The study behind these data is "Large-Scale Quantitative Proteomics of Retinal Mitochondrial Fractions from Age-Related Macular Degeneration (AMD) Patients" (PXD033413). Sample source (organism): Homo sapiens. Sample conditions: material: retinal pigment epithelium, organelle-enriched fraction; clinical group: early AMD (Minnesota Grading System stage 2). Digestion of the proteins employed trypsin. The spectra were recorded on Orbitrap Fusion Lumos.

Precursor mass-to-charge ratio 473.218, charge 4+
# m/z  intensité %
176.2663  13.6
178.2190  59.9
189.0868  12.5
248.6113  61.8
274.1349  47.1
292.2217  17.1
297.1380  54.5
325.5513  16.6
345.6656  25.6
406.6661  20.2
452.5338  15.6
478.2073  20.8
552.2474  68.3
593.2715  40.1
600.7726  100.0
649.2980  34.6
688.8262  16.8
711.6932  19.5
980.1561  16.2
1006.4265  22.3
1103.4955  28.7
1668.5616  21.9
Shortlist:
#1 ERFAWALAMAGEDFEF | possible, 60%
Measured neutral mass: 1888.843 Da
Fragment ions: {"345.6656": "b5²⁺"}